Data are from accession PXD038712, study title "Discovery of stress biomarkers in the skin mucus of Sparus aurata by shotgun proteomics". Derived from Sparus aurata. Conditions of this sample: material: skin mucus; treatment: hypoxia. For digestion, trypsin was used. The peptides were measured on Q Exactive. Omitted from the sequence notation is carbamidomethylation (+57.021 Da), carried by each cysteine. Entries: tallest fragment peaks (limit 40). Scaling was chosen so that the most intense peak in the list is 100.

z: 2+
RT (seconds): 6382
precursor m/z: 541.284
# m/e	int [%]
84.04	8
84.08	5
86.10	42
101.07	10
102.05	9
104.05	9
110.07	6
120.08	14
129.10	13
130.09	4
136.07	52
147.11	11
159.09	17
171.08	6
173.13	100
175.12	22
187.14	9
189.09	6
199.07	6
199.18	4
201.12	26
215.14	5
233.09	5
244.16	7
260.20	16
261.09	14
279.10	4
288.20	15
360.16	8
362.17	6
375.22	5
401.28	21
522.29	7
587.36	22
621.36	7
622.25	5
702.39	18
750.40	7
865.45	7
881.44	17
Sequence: TVMEVFDIK
Assignment confidence: near certain, 99%
Close rivals: none
Modifications: none; Chemical formula: C49H80N10O15S; Monoisotopic mass: 1080.5525 Da; Backbone bonds with an ion: 7 of 8; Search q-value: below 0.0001; From protein: Glutathione S-transferase (GST3, M9P0A9); Protein positions: 211-219
Assignments:
| m/z | ion |
|---|---|
| 147.11 | y1 |
| 260.20 | y2 |
| 375.22 | y3 |
| 522.29 | y4 |
| 621.36 | y5 |
| 750.40 | y6 |
| 881.44 | y7 |
| 201.12 | b2 |
| 129.10 | y1-H2O |
| 130.09 | y1-NH3 |
| 173.13 | a2 |
| 233.09 | internal ME-CO |
| 261.09 | internal ME |
| 360.16 | internal VME |
| 362.17 | internal VFD |
| 84.04 | imm(E-H2O) |
| 84.08 | imm(K-NH3) |
| 86.10 | imm(L/I) |
| 102.05 | imm(E) |
| 104.05 | imm(M) |
| 120.08 | imm(F) |
Probable co-eluting peptide: ESYDWLIR (2+, m/z 541.27): y1 175.12, y2 288.20, y3 401.28, y4 587.36, y5 702.39, y6 865.45